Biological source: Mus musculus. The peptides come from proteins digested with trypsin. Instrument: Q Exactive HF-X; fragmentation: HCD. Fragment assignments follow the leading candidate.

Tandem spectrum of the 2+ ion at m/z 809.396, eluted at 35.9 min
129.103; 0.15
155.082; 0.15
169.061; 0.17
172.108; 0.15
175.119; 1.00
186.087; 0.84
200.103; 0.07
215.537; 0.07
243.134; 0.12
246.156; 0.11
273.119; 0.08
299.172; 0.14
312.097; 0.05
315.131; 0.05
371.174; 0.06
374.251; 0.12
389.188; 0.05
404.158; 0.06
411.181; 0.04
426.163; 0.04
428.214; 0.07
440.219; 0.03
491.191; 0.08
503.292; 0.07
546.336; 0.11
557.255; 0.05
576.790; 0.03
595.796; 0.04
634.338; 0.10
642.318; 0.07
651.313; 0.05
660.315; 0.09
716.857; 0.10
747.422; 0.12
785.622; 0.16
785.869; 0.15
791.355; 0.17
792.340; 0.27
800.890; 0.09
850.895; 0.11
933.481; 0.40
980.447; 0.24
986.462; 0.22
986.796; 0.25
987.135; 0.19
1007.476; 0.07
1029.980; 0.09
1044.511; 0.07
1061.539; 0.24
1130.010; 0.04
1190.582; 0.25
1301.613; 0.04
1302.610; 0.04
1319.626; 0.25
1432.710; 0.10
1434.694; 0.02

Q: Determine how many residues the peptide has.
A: It has 14 residues.

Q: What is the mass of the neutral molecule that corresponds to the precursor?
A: Mass (neutral) 1616.777 Da, computed as (m/z − 1.00728) × 2.

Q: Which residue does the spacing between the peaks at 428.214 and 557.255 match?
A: The separation is 129.041, consistent with glutamate (E) at residue mass 129.043.

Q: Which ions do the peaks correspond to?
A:
175.12: y1
246.16: y2
374.25: y3
503.29: y4
634.34: y5
747.42: y6
933.48: y8
1061.54: y9
1190.58: y10
595.80: y10(2+)
1319.63: y11
660.32: y11(2+)
1432.71: y12
716.86: y12(2+)
186.09: b2
299.17: b3
428.21: b4
557.26: b5
1044.51: y9-NH3
1301.61: y11-H2O
1302.61: y11-NH3
651.31: y11-H2O(2+)
169.06: b2-NH3
800.89: precursor-NH3(2+)
243.13: internal IE
315.13: internal EQG
371.17: internal MEK-H2O
389.19: internal MEK

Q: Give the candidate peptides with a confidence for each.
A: GQIEEQGELMEKAR (near certain)

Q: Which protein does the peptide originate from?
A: Pre-mRNA-processing factor 6 (Prpf6, Q91YR7), residues 716 to 729.

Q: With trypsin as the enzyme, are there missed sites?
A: 1 found, after K12.

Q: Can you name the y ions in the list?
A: y1, y2, y3, y4, y5, y6, y8, y9, y10, y11 and y12.

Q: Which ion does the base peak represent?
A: m/z 175.119 is assigned as y1, that is, the last residue (R), charge 1+.